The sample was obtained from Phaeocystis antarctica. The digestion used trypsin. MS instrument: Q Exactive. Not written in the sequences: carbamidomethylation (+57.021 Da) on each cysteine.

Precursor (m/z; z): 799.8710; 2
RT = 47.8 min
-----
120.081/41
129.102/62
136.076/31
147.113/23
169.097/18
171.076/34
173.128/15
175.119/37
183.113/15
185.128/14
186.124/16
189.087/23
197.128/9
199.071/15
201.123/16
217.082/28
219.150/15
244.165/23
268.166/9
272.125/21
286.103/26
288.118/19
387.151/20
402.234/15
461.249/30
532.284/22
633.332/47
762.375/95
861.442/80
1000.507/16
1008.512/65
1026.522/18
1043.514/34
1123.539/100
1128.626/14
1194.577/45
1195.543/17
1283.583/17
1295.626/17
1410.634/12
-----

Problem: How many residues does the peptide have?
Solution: The peptide is 15 residues long.

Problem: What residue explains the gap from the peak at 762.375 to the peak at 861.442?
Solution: They sit 99.067 apart, and that matches valine (V) (residue mass 99.068).

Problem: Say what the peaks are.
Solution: y(1) +R 175.119, y(4) +TAN 461.249, y(5) +A 532.284, y(6) +T 633.332, y(7) +E 762.375, y(8) +V 861.442, y(9) +F 1008.512, y(10) +D 1123.539, y(11) +A 1194.577, y(12) +T 1295.626, b(2) +ST 189.087, b(2)-H2O 171.076, b(3)-H2O 286.103, b(4)-H2O 387.151, internal TD-H2O 199.071, internal TD 217.082, internal DTA 288.118, F immonium 120.081

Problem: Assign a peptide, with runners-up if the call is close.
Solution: STDTADFVETATANR (0.99)

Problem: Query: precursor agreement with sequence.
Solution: Error +3.4 ppm vs. calculated m/z 799.8683.

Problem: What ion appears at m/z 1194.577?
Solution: That peak, m/z 1194.577, is y(11): the last 11 residues (ADFVETATANR), charge 1+.

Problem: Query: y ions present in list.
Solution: y1, y4, y5, y6, y7, y8, y9, y10, y11 and y12.

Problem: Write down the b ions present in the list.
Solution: b2.